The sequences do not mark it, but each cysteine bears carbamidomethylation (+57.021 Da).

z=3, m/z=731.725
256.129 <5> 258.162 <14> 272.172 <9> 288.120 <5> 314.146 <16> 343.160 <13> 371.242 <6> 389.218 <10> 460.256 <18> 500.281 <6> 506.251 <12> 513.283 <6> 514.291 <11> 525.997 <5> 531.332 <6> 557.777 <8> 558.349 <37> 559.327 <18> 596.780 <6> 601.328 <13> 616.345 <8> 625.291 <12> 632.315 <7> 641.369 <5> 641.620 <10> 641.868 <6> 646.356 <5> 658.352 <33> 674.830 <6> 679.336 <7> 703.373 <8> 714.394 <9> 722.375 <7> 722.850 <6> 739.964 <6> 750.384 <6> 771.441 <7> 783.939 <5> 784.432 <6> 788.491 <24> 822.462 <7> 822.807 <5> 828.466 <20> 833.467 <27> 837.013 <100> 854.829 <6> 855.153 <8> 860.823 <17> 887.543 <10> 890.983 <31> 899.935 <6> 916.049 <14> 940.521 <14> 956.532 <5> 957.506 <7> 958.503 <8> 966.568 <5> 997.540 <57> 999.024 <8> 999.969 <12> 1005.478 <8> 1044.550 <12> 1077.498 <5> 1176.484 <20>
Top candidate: AQNVDVRPLGVSEGLGTEVPR (prob. 99%)
PTMs: none
Elemental formula: C93H157N29O32
Intensity explained: 34%
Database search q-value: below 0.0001
From protein: Membrane protein (MXAN_1549, Q1DC22)
Taxon: Myxococcus xanthus
Observed mass: 2192.153 Da
Annotated peaks: 272.172 -> y2, 288.120 -> internal GTE, 314.146 -> b3, 371.242 -> y3, 500.281 -> y4, 601.328 -> y5, 658.352 -> y6, 771.441 -> y7, 783.939 -> y15++, 828.466 -> y8, 833.467 -> y16++, 890.983 -> y17++, 940.521 -> y18++, 957.506 -> y9, 958.503 -> y9 13C, 997.540 -> y19++, 1044.550 -> y10

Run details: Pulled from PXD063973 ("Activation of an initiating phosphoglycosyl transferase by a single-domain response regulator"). The biological material was derived from Myxococcus xanthus DK 1622. The proteins had been digested by trypsin. For these measurements the instrument was Orbitrap Exploris 480 and fragmentation was done by HCD.